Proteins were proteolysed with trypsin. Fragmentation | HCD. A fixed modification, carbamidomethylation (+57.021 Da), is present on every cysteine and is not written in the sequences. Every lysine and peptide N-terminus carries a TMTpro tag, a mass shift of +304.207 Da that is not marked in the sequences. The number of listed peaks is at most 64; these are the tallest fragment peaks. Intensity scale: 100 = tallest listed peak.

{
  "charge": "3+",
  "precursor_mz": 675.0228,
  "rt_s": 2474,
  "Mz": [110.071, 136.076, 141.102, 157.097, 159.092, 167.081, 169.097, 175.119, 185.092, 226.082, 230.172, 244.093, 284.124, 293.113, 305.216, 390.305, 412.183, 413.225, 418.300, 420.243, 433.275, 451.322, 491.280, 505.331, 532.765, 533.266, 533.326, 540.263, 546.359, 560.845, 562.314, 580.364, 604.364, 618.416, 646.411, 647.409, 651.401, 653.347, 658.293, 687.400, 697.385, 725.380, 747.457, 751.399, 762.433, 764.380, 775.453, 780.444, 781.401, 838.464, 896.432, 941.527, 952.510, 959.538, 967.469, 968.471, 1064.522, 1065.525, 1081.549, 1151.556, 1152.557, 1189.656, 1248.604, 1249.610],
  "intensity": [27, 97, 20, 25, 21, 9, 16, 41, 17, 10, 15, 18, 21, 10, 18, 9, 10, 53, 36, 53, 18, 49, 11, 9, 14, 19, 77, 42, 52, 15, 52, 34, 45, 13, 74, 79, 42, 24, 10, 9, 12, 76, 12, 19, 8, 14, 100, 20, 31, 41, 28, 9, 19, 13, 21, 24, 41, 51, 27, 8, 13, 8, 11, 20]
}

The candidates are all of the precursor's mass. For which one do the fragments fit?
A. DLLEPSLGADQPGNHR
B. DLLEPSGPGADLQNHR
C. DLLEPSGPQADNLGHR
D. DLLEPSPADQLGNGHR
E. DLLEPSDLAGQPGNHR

D
Count the b and y ions that match: 10 for A, 10 for B, 10 for C, 15 for D and 10 for E.

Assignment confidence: very high
Peak assignments:
  775.453 b4
  533.326 b2
  646.411 b3
  420.243 b1
  1065.525 y10 M+1
  540.263 y5
  1064.522 y10
  175.119 y1
  781.401 y7
  896.432 y8
  110.071 imm(H)
  968.471 y9 M+1
  653.347 y6
  284.124 PAD internal
  967.469 y9
  533.266 y10++ M+1
  305.216 whole tag
  532.765 y10++
  764.380 y7-NH3
  959.538 b6
  618.416 a3
  747.457 a4
  1248.604 y12
  412.183 PADQ internal
  505.331 a2
  941.527 b6-H2O
  1151.556 y11